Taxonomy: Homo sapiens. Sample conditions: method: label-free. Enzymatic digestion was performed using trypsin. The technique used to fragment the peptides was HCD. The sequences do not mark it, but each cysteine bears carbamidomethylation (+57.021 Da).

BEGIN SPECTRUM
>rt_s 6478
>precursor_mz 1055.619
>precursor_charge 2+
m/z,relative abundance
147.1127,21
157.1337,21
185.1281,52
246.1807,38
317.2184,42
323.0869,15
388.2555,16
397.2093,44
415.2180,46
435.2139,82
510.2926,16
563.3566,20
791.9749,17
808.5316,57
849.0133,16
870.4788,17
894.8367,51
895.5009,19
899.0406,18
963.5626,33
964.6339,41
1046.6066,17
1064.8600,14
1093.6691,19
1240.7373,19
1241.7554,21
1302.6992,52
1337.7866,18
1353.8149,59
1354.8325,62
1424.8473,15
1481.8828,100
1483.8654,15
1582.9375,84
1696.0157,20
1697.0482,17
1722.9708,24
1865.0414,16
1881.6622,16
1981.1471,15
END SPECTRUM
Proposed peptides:
#1 ALETLTGALFQ[+0.9840]RPPLIAAVK, almost certain
Chemical formula: C98H164N24O27 | Calculated mass: 2109.2198 Da | Intensity explained: 72% | Bond coverage: 15 of 19 | Source protein: H/ACA ribonucleoprotein complex subunit DKC1 (DKC1, O60832) | Location: 172-191 | Taxon: Homo sapiens | Residues whose order the peaks leave open: A1-L2, P13-I16
Annotated peaks: y1 147.1127, a2 157.1337, b2 185.1281, y2 246.1807, y3 317.2184, y4 388.2555, b4-H2O 397.2093, b4 415.2180, b5-H2O 510.2926, int(PPLIAA) 563.3566, y15²⁺ 791.9749, y8 808.5316, b9 870.4788, y17²⁺ 899.0406, y18²⁺ 963.5626, y9 964.6339, precursor-H2O²⁺ 1046.6066, y10 1093.6691, y11 1240.7373, b12 1302.6992, y12 1353.8149, y13 1424.8473, y14 1481.8828, y15 1582.9375, y16 1696.0157, b16 1722.9708, b18 1865.0414